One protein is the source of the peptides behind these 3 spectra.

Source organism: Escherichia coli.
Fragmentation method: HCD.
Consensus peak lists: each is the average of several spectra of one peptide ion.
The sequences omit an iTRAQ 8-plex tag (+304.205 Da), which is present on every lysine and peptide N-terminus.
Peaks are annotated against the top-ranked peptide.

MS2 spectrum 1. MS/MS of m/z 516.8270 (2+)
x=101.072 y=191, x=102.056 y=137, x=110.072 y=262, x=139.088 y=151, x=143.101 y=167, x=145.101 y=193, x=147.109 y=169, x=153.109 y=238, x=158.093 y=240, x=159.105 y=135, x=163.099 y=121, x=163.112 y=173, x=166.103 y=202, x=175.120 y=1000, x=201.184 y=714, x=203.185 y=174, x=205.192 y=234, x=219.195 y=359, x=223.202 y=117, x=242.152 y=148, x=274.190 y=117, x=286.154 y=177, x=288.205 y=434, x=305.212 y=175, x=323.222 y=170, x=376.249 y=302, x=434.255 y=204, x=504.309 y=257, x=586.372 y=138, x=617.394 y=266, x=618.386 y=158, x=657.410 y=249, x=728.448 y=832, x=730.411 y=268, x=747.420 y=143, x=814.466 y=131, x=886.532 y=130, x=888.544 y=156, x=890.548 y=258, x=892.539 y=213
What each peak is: y1 +R 175.120, y5 586.372, y6 +A 657.410, b1 +A 376.249, b3 +AG 504.309, b4 +L 617.394, y1-NH3 158.093, y2-NH3 286.154, int AGL 242.152, Q immonium 101.072, cleaved tag 305.212
Possible sequences:
1. AAGLLQR - 99%

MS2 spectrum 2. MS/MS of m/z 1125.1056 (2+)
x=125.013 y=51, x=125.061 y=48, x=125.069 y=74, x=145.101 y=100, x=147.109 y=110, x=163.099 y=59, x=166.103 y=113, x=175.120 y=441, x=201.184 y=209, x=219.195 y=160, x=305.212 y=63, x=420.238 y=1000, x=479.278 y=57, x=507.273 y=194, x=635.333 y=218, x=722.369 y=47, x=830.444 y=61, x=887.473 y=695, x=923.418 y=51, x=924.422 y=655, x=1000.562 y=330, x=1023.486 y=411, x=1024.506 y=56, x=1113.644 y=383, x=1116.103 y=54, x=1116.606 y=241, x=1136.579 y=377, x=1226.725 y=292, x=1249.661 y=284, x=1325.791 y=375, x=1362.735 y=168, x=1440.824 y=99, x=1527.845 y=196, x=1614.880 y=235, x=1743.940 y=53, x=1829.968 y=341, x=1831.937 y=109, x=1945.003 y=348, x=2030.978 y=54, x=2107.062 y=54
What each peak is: y1 +R 175.120, y10 830.444, y11 +G 887.473, y12 +I 1000.562, y13 +I 1113.644, y14 +I 1226.725, y15 +V 1325.791, y16 +D 1440.824, y17 +S 1527.845, y18 +S 1614.880, y20 +SQ 1829.968, b1 +D 420.238, b2 +S 507.273, b3 +Q 635.333, b4 +S 722.369, b6 +SD 924.422, b7 +V 1023.486, b8 +I 1136.579, b9 +I 1249.661, b10 +I 1362.735, a2 479.278, precursor-H2O++ 1116.103, precursor-NH3++ 1116.606, cleaved tag 305.212, b7 M+1 1024.506
Possible sequences:
1. DSQSSDVIIIGGGATGAGIAR - 99%

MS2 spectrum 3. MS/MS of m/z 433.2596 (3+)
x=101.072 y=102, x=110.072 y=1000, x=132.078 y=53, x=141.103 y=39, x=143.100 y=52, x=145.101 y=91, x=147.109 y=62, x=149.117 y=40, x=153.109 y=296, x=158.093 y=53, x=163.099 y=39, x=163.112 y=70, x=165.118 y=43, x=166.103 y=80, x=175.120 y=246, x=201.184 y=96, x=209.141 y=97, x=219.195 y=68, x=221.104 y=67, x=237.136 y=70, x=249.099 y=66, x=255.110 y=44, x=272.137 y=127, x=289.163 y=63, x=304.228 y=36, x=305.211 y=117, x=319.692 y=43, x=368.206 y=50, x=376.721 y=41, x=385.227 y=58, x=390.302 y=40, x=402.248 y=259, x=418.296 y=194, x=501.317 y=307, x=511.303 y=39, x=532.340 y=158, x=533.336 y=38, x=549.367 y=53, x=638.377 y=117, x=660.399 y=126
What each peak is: y1 +R 175.120, y2 +N 289.163, y3 +I 402.248, y4 +V 501.317, y5 +H 638.377, y5++ 319.692, b1 +I 418.296, b2 +N 532.340, b3 +Q 660.399, y1-NH3 158.093, y2-NH3 272.137, a1 390.302, int HV-CO 209.141, int HV 237.136, Q immonium 101.072, H immonium 110.072, cleaved tag 305.211, b2 M+1 533.336
Possible sequences:
1. INQHVINR - 99%

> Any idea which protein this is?
Anaerobic glycerol-3-phosphate dehydrogenase subunit A (glpA, P0A9C0).

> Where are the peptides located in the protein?
DSQSSDVIIIGGGATGAGIAR (5-25), INQHVINR (240-247), AAGLLQR (479-485).

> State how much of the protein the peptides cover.
The covered part amounts to 36 of 542 residues (7%).